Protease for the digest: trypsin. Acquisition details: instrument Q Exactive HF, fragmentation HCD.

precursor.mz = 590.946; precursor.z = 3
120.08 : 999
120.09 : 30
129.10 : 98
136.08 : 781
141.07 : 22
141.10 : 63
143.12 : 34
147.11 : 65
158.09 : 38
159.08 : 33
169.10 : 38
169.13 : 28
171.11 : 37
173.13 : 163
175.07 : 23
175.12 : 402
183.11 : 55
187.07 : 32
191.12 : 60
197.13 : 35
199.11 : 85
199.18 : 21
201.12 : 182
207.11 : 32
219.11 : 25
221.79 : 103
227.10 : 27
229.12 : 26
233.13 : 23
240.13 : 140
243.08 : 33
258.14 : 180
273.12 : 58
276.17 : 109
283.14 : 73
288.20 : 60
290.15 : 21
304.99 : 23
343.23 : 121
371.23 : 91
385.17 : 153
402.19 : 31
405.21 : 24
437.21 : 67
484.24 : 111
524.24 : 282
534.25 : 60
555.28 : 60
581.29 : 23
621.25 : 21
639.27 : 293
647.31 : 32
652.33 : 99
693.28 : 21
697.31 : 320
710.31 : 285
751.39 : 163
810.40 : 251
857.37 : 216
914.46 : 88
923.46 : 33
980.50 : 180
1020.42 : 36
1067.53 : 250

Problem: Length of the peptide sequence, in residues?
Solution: Residues: 16.

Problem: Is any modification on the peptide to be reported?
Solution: No modification to report.

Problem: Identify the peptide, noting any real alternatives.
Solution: APVPTGEVYFADSFDR, 99%

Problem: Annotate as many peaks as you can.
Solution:
  175.12 y1
  290.15 y2
  437.21 y3
  219.11 y3²⁺
  524.24 y4
  639.27 y5
  710.31 y6
  857.37 y7
  169.10 b2
  652.33 b7
  751.39 b8
  914.46 b9
  158.09 y1-NH3
  273.12 y2-NH3
  621.25 y5-H2O
  693.28 y6-NH3
  141.10 a2
  141.07 internal-TG-H2O
  159.08 internal-TG
  169.13 internal-PV-CO
  171.11 internal-PT-CO
  187.07 internal-GE
  197.13 internal-PV
  199.11 internal-PT
  201.12 internal-EV-CO
  229.12 internal-EV
  385.17 internal-PTGE
  581.29 internal-PVPTGE
  120.08 imm(F)
  136.08 imm(Y)